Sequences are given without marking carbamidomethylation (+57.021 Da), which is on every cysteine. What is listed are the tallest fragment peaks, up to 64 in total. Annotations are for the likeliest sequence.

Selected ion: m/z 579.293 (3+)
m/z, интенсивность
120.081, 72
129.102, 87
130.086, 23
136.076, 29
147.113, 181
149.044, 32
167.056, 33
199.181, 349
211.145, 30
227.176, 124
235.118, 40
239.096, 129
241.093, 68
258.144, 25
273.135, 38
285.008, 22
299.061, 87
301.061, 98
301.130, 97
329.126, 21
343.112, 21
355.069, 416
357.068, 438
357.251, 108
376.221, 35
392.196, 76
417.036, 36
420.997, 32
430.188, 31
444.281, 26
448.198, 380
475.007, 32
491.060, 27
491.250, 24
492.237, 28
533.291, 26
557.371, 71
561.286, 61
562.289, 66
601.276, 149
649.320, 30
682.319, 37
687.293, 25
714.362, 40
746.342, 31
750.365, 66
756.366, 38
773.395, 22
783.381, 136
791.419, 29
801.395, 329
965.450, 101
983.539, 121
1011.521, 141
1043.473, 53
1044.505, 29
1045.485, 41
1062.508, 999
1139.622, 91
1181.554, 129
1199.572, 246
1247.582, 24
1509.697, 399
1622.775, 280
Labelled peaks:
  147.113 y1 +K
  376.221 y3 +TQ
  491.250 y4 +D
  562.289 y5 +A
  649.320 y6 +S
  750.365 y7 +T
  965.450 y9 +SQ
  1062.508 y10 +P
  1199.572 y11 +H
  1509.697 y13 +FY
  1622.775 y14 +L
  227.176 b2 +IL
  129.102 y1-H2O
  130.086 y1-NH3
  258.144 y2-NH3
  273.135 y5-NH3²⁺
  1044.505 y10-H2O
  1045.485 y10-NH3
  1181.554 y11-H2O
  746.342 y13-H2O²⁺
  199.181 a2
  235.118 internal HP
  301.130 internal YH
  448.198 internal FYH
  561.286 internal LFYH
  120.081 imm. F
  136.076 imm. Y
Candidate sequences:
  ILFYHPSQTSADTQK - high, 99%
Modified residues: none
Molecular formula: C78H118N20O25
Calculated monoisotopic mass: 1734.8577 Da
Share of listed intensity explained: 56%
Bonds covered: 11 of 14
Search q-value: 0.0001
From protein: Vacuolar fusion protein CCZ1 homolog isoform X1 (LOC113498658, A0A7E5W212)
Residues: 29-43
Species: Trichoplusia ni
Neutral mass: 1734.857 Da
Order taken from the database: F3-Y4, S7-Q8, T13-Q14

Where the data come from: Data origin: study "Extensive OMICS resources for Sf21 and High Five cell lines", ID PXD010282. The study's record names Spodoptera frugiperda and Trichoplusia ni. The sample: strain: High Five; material: cells; extract: tryptic peptides, high pH reversed-phase prefractionated; method: MaxQuant Andromeda peak list, HCD FTMS. enzyme=trypsin. Fragment m/z values are singly charged equivalents where a charge could be assigned, and as recorded otherwise.